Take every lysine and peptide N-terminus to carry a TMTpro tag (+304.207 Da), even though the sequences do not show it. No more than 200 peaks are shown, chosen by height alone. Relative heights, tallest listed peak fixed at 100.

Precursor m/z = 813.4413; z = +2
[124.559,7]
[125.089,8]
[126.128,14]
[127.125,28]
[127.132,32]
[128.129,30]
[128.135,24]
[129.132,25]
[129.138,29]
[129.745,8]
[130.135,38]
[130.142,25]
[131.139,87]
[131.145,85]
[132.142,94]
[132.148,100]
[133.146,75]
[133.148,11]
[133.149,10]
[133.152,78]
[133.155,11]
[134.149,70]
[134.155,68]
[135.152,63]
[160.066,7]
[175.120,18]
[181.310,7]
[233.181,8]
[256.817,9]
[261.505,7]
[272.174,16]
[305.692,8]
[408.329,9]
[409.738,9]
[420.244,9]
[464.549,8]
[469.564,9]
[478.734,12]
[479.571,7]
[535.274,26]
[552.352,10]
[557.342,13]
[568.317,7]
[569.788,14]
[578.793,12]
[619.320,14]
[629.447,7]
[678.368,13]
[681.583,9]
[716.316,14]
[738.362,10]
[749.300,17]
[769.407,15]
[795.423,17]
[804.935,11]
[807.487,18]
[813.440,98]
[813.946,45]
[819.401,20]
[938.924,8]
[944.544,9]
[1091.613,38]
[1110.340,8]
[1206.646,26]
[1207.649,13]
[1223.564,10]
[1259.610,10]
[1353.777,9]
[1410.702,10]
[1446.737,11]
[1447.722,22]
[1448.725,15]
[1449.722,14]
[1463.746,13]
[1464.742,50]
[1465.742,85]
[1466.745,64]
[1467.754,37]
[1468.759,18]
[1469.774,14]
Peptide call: DDFHHLSVVPR (confidence 99%)
Modified residues: only the fixed ones
Formula: C67[13C]7H113N19[15N]2O20
Error: +2.1 ppm
Matched intensity: 69%
Organism: Mus musculus
Stretches of unproven order: none
Peak identities: 126.128 [reporter ion]; 127.125 [reporter ion]; 127.132 [reporter ion]; 128.129 [reporter ion]; 128.135 [reporter ion]; 129.132 [reporter ion]; 129.138 [reporter ion]; 130.135 [reporter ion]; 130.142 [reporter ion]; 131.139 [reporter ion]; 131.145 [reporter ion]; 132.142 [reporter ion]; 132.148 [reporter ion]; 133.146 [reporter ion]; 133.148 [reporter ion]; 133.149 [reporter ion]; 133.152 [reporter ion]; 133.155 [reporter ion]; 134.149 [reporter ion]; 134.155 [reporter ion]; 135.152 [reporter ion]; 175.120 [y1]; 272.174 [y2]; 420.244 [b1]; 478.734 [b5^2+]; 535.274 [b2]; 557.342 [y5]; 569.788 [b7-18^2+]; 578.793 [b7^2+]; 619.320 [b8-18^2+]; 804.935 [parent-17^2+]; 807.487 [y7]; 813.440 [parent^2+]; 813.946 [parent^2+ iso1]; 819.401 [b4]; 944.544 [y8]; 1091.613 [y9]; 1206.646 [y10]; 1207.649 [y10 iso1]

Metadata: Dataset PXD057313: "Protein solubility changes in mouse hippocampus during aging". The sample was prepared from Mus musculus. Sample conditions: run type: fraction series; material: hippocampus; fraction: 40. Digest: trypsin. Peptides were fragmented with HCD and the spectra were recorded on Orbitrap Exploris 480.